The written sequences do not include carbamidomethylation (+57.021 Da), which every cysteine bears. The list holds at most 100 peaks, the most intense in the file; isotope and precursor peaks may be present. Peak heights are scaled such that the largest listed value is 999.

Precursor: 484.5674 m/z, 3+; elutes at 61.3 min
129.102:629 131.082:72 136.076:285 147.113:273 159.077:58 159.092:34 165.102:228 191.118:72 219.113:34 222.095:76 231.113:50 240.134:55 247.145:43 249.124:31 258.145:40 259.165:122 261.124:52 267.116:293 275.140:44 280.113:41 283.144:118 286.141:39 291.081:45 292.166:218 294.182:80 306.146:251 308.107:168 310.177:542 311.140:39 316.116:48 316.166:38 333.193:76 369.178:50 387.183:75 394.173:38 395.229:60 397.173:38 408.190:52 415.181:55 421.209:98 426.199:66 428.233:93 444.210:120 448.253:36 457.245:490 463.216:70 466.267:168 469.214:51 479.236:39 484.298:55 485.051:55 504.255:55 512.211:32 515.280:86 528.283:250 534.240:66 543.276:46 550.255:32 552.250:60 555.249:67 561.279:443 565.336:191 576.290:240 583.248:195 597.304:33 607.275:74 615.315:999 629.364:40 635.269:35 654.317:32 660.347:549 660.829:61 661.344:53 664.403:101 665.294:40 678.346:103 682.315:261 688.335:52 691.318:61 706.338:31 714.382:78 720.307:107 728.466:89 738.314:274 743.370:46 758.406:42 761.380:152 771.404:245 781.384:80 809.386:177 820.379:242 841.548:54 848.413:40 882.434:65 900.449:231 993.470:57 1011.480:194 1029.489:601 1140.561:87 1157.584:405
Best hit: MYKEEGVSAFYK, 99%
Modifications: none; Chemical formula: C67H98N14O20S; Mass error: +0.1 ppm; Matched intensity: 57%; From protein: Phosphate carrier protein, mitochondrial (g.14642, A0A1B6FKJ6); Order not fixed by the main ion series: none
Ions assigned:
| m/z | ion |
|---|---|
| 129.102 | y1-H2O |
| 131.082 | int SA-CO |
| 136.076 | immonium Y |
| 147.113 | y1 |
| 159.077 | int SA |
| 191.118 | int AF-CO |
| 219.113 | int AF |
| 240.134 | int KE-H2O |
| 258.145 | int KE |
| 267.116 | a2 |
| 283.144 | int FY-CO |
| 286.141 | int EGV |
| 292.166 | y2-H2O |
| 306.146 | int SAF |
| 310.177 | y2 |
| 311.140 | int FY |
| 316.116 | int EEG |
| 415.181 | int EEGV |
| 421.209 | int YKE |
| 444.210 | int KEEG |
| 457.245 | y3 |
| 528.283 | y4 |
| 534.240 | b4-H2O |
| 550.255 | int YKEE |
| 552.250 | b4 |
| 597.304 | y5-H2O |
| 615.315 | y5 |
| 660.829 | y11 2+ |
| 714.382 | y6 |
| 720.307 | b6-H2O |
| 738.314 | b6 |
| 771.404 | y7 |
| 882.434 | y8-H2O |
| 900.449 | y8 |
| 1011.480 | y9-H2O |
| 1029.489 | y9 |
| 1140.561 | y10-NH3 |
| 1157.584 | y10 |

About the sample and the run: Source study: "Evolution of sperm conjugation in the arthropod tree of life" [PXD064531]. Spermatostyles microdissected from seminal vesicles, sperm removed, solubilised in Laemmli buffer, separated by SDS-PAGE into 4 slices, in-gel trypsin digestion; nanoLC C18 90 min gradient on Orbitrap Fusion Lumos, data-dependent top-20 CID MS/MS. Recorded for this sample: organism: Cuerna striata; material: spermatostyles (pooled from several males); extract: SDS-PAGE gel slice, in-gel tryptic digest; fraction: gel slice 3. The digesting enzyme was trypsin. The mass spectrometer was Orbitrap Fusion Lumos.